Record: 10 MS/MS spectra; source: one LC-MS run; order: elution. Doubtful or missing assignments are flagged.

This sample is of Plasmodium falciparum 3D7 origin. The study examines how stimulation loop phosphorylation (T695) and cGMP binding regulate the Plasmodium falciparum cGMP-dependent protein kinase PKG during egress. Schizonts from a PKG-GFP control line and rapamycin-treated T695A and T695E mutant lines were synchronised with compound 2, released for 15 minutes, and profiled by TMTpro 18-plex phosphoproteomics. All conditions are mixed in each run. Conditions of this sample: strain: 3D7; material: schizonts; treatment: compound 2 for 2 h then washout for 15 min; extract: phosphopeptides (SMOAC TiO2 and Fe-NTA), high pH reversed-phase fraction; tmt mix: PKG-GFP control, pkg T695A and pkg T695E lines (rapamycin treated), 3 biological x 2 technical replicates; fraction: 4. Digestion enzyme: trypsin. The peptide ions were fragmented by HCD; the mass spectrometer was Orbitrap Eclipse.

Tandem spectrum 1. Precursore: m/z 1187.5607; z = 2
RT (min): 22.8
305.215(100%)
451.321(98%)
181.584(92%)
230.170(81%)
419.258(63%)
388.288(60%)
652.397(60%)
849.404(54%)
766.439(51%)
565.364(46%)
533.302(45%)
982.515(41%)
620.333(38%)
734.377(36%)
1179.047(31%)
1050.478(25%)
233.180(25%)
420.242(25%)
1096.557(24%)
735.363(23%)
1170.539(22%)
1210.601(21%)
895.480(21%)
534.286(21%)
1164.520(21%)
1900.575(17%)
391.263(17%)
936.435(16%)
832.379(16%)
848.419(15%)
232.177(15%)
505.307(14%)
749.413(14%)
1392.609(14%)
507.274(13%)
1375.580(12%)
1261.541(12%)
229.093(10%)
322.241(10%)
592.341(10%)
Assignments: 451.321 y1 +K(tmtpro); 565.364 y2 +N; 652.397 y3 +S; 766.439 y4 +N; 895.480 y5 +E; 982.515 y6 +S; 1096.557 y7 +N; 1210.601 y8 +N; 419.258 b1 +(tmtpro)-N; 533.302 b2 +N; 620.333 b3 +S; 734.377 b4 +N; 849.404 b5 +N(deam); 936.435 b6 +S; 1050.478 b7 +N; 1164.520 b8 +N; 1392.609 b10 +NN; 749.413 y4-NH3; 832.379 b5-NH3; 1261.541 b9-NH3; 1375.580 b10-NH3; 391.263 a1; 505.307 a2; 592.341 a3; 1179.047 p-NH3++; 229.093 NN internal; 305.215 tag ion
Putative peptide: (tmtpro)-NNSNN(deam)SNNNNSENSNK(tmtpro)
Match confidence: 75%
Alternative assignments: (tmtpro)-NNSN(deam)NSNNNNSENSNK(tmtpro) (20%)
The peaks do not settle the modification site.
Species: Plasmodium falciparum

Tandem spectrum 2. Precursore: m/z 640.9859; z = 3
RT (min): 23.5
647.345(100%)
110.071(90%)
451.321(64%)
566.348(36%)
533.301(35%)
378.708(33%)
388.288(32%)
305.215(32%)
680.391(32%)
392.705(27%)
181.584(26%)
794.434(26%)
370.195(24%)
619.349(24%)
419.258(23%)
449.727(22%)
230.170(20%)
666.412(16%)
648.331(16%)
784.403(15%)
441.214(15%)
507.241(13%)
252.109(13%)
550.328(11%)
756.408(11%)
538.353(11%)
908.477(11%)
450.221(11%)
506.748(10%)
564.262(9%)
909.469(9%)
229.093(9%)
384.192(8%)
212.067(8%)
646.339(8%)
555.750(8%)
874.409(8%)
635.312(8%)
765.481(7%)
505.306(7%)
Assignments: 451.321 y1 +K(tmtpro); 566.348 y2 +D; 680.391 y3 +N; 794.434 y4 +N; 908.477 y5 +N; 419.258 b1 +(tmtpro)-N; 533.301 b2 +N; 647.345 b3 +N; 784.403 b4 +H; 392.705 b4++; 449.727 b5++ +N; 507.241 b6++ +N(deam); 564.262 b7++ +N; 384.192 b4-NH3++; 441.214 b5-NH3++; 555.750 b7-NH3++; 505.306 a2; 619.349 a3; 756.408 a4; 635.312 p-NH3+++; 229.093 NN internal; 252.109 NH internal; 110.071 imm(H); 305.215 tag ion
Putative peptide: (tmtpro)-NNNHNN(deam)NNNDK(tmtpro)
Match confidence: 45%
Alternative assignments: (tmtpro)-NNNHNNN(deam)NNDK(tmtpro) (35%); (tmtpro)-NNNHN(deam)NNNNDK(tmtpro) (15%)
The peaks do not settle the modification site.
Species: Plasmodium falciparum

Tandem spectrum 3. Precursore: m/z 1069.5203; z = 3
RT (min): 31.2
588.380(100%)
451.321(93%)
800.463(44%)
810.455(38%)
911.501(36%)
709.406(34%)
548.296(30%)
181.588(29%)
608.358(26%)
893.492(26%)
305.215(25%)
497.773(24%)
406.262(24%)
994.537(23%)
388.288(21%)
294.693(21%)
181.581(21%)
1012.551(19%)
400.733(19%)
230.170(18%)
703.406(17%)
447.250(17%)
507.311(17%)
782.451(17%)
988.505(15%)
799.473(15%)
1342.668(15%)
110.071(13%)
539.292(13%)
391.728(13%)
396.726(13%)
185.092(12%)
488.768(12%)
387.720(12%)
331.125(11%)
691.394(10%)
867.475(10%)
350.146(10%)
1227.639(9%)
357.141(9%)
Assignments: 451.321 y1 +K(tmtpro); 588.380 y2 +H; 294.693 y2++; 703.406 y3 +N(deam); 800.463 y4 +P; 400.733 y4++; 406.262 b1 +(tmtpro)-T; 507.311 b2 +T; 608.358 b3 +T; 709.406 b4 +T; 810.455 b5 +T; 911.501 b6 +T; 1012.551 b7 +T; 1227.639 b9 +TN; 1342.668 b10 +D; 782.451 y4-H2O; 691.394 b4-H2O; 893.492 b6-H2O; 994.537 b7-H2O; 331.125 TND internal; 350.146 PN(deam)H internal; 110.071 imm(H); 305.215 tag ion
Putative peptide: (tmtpro)-TTTTTTTTNDAEASTSTSSENPN(deam)HK(tmtpro)
Match confidence: 98%
Mods: a TMTpro tag on the N-terminus, deamidation on N23 and a TMTpro tag on K25 | Chemical formula: C117[13C]14H214N32[15N]4O56 | Precursor mass error: +1.1 ppm

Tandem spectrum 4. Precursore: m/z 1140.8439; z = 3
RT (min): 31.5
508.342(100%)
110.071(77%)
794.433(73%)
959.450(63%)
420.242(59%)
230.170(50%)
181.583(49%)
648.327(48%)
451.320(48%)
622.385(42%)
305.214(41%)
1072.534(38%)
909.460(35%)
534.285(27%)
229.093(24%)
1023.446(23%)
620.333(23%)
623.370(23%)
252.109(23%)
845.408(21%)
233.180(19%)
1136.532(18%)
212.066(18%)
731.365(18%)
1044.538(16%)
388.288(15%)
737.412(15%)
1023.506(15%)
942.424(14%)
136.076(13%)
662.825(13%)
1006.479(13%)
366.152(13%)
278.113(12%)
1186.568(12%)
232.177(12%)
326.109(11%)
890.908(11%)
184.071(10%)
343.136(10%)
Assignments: 451.320 y1 +K(tmtpro); 508.342 y2 +G; 622.385 y3 +N; 737.412 y4 +D; 794.433 y5 +G; 909.460 y6 +N(deam); 1023.506 y7 +N; 1186.568 y8 +Y; 420.242 b1 +(tmtpro)-D; 534.285 b2 +N; 648.327 b3 +N; 1023.446 b6 +M(ox)NN; 1136.532 b7 +I; 1006.479 y7-NH3; 731.365 b4-CH4SO; 845.408 b5-CH4SO; 959.450 b6-CH4SO; 1072.534 b7-CH4SO; 620.333 a3; 229.093 NN internal; 252.109 HN internal; 278.113 NY internal; 343.136 NNN internal; 366.152 HNN internal; 110.071 imm(H); 136.076 imm(Y); 305.214 tag ion
Putative peptide: (tmtpro)-DNNM(ox)NNIHNNNNNNYNYNN(deam)GDNGK(tmtpro)
Match confidence: 99%
Mods: a TMTpro tag on the N-terminus, oxidation on M4, deamidation on N19 and a TMTpro tag on K24 | Chemical formula: C125[13C]14H208N42[15N]4O53S | Precursor mass error: +0.9 ppm | Species: Plasmodium falciparum

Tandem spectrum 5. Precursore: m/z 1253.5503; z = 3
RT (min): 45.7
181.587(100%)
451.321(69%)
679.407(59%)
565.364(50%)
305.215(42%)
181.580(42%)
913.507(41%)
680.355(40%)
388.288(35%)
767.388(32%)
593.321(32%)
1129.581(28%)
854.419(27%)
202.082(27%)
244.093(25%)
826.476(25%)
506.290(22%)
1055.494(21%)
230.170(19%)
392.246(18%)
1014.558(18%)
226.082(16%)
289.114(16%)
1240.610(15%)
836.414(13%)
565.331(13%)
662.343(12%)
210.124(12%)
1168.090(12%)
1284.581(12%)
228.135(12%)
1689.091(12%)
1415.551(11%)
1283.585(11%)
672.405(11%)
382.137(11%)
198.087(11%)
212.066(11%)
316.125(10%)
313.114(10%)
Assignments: 451.321 y1 +K(tmtpro); 565.364 y2 +N; 679.407 y3 +N; 826.476 y4 +F; 913.507 y5 +S; 1014.558 y6 +T; 1129.581 y7 +D; 392.246 b1 +(tmtpro)-S; 506.290 b2 +N; 593.321 b3 +S; 680.355 b4 +S; 767.388 b5 +S; 854.419 b6 +S; 1055.494 b8 +SN; 1283.585 b10 +NN; 1240.610 y8-NH3; 662.343 b4-H2O; 836.414 b6-H2O; 565.331 a3; 202.082 NS internal; 228.135 VQ internal; 244.093 QD internal; 289.114 NSS internal; 316.125 SNN internal; 305.215 tag ion; 1284.581 b10 iso1
Putative peptide: (tmtpro)-SNSSSSSNNNSNNS(ph)NSSSSSSVQDTSFNNK(tmtpro) isolated at M+1
Match confidence: 15%
Alternative assignments: (tmtpro)-SNSSSSSNNNSNNSNS(ph)SSSSSVQDTSFNNK(tmtpro) isolated at M+1 (10%); (tmtpro)-SNSSSSSNNNSNNSNSS(ph)SSSSVQDTSFNNK(tmtpro) isolated at M+1 (10%); (tmtpro)-SNSSSSSNNNSNNSNSSS(ph)SSSVQDTSFNNK(tmtpro) isolated at M+1 (10%); other (55%)
The peaks do not settle the modification site.

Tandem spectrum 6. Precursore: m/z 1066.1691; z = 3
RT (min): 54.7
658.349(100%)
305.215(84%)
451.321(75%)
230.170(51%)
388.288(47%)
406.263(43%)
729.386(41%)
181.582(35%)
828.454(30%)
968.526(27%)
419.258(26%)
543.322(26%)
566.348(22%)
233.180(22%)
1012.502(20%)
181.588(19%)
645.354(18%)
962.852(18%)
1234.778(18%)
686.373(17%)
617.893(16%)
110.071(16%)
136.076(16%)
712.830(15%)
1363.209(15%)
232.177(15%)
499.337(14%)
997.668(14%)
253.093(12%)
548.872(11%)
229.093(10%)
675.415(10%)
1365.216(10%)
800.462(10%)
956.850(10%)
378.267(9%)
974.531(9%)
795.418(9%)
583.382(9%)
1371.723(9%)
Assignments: 451.321 y1 +K(tmtpro); 997.668 y3 +NK(tmtpro); 499.337 y3++; 548.872 y4++ +V; 406.263 b1 +(tmtpro)-T; 543.322 b2 +H; 658.349 b3 +D; 729.386 b4 +A; 828.454 b5 +V; 583.382 y5-H3PO4++; 1012.502 b7-H3PO4; 378.267 a1; 800.462 a5; 229.093 NN internal; 253.093 HD internal; 110.071 imm(H); 305.215 tag ion
Putative peptide: (tmtpro)-THDAVS(ph)DNNNSINS(ph)S(ph)VNK(tmtpro)K(tmtpro)
Match confidence: 50%
Alternative assignments: (tmtpro)-THDAVS(ph)DNNNS(ph)INSS(ph)VNK(tmtpro)K(tmtpro) (25%); (tmtpro)-THDAVSDNNNS(ph)INS(ph)S(ph)VNK(tmtpro)K(tmtpro) (10%); (tmtpro)-THDAVS(ph)DNNNS(ph)INS(ph)SVNK(tmtpro)K(tmtpro) (10%)
The peaks do not settle the modification site.
Species: Plasmodium falciparum

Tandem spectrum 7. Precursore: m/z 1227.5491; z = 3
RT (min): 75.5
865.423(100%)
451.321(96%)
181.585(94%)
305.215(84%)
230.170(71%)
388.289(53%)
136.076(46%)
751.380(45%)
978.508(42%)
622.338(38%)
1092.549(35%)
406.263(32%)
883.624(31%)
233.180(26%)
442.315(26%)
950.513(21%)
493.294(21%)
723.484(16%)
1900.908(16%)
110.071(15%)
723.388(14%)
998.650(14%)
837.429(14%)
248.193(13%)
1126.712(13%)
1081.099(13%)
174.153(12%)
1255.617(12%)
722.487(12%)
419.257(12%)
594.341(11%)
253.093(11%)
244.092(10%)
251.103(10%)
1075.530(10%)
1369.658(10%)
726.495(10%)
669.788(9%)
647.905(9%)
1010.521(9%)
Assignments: 451.321 y1 +K(tmtpro); 883.624 y2 +K(tmtpro); 442.315 y2++; 998.650 y3 +D; 1126.712 y4 +Q; 406.263 b1 +(tmtpro)-T; 493.294 b2 +S; 622.338 b3 +E; 751.380 b4 +E; 865.423 b5 +N; 978.508 b6 +I; 1092.549 b7 +N; 1255.617 b8 +Y; 1369.658 b9 +N; 647.905 y6-H3PO4++; 1075.530 b7-NH3; 594.341 a3; 723.388 a4; 837.429 a5; 950.513 a6; 244.092 EN internal; 136.076 imm(Y); 305.215 tag ion
Putative peptide: (tmtpro)-TSEENINYNS(ph)NNS(ph)NENS(ph)VQDK(tmtpro)K(tmtpro)
Match confidence: 85%
Alternative assignments: other (15%)
Mods: a TMTpro tag on the N-terminus, phosphorylation on S10, phosphorylation on S13, phosphorylation on S17, a TMTpro tag on K21 and a TMTpro tag on K22 | Chemical formula: C124[13C]21H236N35[15N]6O63P3 | Precursor mass error: -0.2 ppm | Species: Plasmodium falciparum

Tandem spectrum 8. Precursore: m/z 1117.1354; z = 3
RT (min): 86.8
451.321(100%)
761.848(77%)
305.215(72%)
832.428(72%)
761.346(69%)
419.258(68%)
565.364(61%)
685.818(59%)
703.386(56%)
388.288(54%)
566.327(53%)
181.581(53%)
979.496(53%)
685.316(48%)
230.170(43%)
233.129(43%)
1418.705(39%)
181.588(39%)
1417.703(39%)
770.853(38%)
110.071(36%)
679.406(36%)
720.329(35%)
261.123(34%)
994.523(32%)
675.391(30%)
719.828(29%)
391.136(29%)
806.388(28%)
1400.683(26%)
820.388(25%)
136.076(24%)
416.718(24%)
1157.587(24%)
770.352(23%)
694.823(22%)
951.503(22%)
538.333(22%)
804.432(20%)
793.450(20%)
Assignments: 451.321 y1 +K(tmtpro); 565.364 y2 +N; 679.406 y3 +N; 793.450 y4 +N; 994.523 y6 +SN; 1157.587 y7 +Y; 1417.703 y9 +PY; 419.258 b1 +(tmtpro)-N; 566.327 b2 +F; 703.386 b3 +H; 832.428 b4 +E; 416.718 b4++; 979.496 b5 +F; 1400.683 y9-NH3; 538.333 a2; 675.391 a3; 804.432 a4; 951.503 a5; 233.129 PY-CO internal; 261.123 PY internal; 110.071 imm(H); 136.076 imm(Y); 305.215 tag ion; 1418.705 y9 iso1
Putative peptide: (tmtpro)-NFHEFS(ph)S(ph)HDS(ph)TVPYYSNNNNK(tmtpro)
Match confidence: 40%
Alternative assignments: (tmtpro)-NFHEFSS(ph)HDS(ph)T(ph)VPYYSNNNNK(tmtpro) (30%); (tmtpro)-NFHEFS(ph)SHDS(ph)T(ph)VPYYSNNNNK(tmtpro) (15%); (tmtpro)-NFHEFS(ph)S(ph)HDST(ph)VPYYSNNNNK(tmtpro) (10%)
The peaks do not settle the modification site.
Species: Plasmodium falciparum

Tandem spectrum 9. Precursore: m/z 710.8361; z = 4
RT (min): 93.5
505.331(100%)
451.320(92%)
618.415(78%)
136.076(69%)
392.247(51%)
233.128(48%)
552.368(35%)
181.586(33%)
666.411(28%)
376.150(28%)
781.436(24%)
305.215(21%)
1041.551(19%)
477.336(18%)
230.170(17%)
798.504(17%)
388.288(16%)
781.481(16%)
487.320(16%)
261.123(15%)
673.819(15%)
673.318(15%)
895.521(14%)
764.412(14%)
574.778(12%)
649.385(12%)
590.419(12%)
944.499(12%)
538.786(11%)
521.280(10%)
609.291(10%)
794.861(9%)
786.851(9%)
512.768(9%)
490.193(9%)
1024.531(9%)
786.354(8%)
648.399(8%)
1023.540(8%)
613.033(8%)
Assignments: 451.320 y1 +K(tmtpro); 552.368 y2 +T; 666.411 y3 +N; 781.436 y4 +D; 944.499 y5 +Y; 1041.551 y6 +P; 521.280 y6++; 392.247 b1 +(tmtpro)-S; 505.331 b2 +I; 618.415 b3 +I; 648.399 y3-H2O; 649.385 y3-NH3; 764.412 y4-NH3; 1023.540 y6-H2O; 1024.531 y6-NH3; 512.768 y6-NH3++; 487.320 b2-H2O; 477.336 a2; 590.419 a3; 233.128 PY-CO internal; 261.123 PY internal; 376.150 PYD internal; 490.193 PYDN internal; 136.076 imm(Y); 305.215 tag ion
Putative peptide: (tmtpro)-SIIY(ph)NNAS(ph)QDNIPYDNTK(tmtpro) isolated at M+2
Match confidence: 85%
Alternative assignments: (tmtpro)-SIIYNNAS(ph)QDNIPY(ph)DNTK(tmtpro) isolated at M+2 (5%)
The peaks do not settle the modification site.
Mods: a TMTpro tag on the N-terminus, phosphorylation on Y4, phosphorylation on S8 and a TMTpro tag on K18 | Chemical formula: C105[13C]14H188N26[15N]4O45P2 | Species: Plasmodium falciparum

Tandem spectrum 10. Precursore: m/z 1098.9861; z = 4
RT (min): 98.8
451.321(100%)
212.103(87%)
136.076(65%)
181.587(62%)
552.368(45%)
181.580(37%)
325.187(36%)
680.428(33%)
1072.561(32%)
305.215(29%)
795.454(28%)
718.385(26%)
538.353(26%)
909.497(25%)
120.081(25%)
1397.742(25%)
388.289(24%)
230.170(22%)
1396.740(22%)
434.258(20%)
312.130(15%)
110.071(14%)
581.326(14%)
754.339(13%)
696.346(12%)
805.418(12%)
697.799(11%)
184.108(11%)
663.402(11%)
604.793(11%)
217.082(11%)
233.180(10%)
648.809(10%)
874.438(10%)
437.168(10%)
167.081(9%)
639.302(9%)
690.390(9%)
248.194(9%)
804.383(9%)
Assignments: 451.321 y1 +K(tmtpro); 552.368 y2 +T; 680.428 y3 +Q; 795.454 y4 +D; 909.497 y5 +N; 1072.561 y6 +Y; 1396.740 y9 +PNI; 434.258 b1 +(tmtpro)-E; 581.326 b2 +F; 718.385 b3 +H; 805.418 b4 +S; 663.402 y3-NH3; 874.438 b5-H3PO4; 690.390 a3; 184.108 PN-CO internal; 212.103 PN internal; 217.082 TN(deam) internal; 325.187 PNI internal; 437.168 TN(deam)GY internal; 110.071 imm(H); 120.081 imm(F); 136.076 imm(Y); 305.215 tag ion; 1397.742 y9 iso1
Putative peptide: (tmtpro)-EFHSS(ph)HTNS(ph)ITN(deam)GYTDTFNNTYPNIYNDQTK(tmtpro)
Match confidence: 30%
Alternative assignments: (tmtpro)-EFHSS(ph)HTN(deam)S(ph)ITNGYTDTFNNTYPNIYNDQTK(tmtpro) (30%); (tmtpro)-EFHSS(ph)HTNS(ph)ITNGYTDTFNN(deam)TYPNIYNDQTK(tmtpro) (5%); (tmtpro)-EFHSS(ph)HTNS(ph)ITNGYTDTFN(deam)NTYPNIYNDQTK(tmtpro) (5%); other (30%)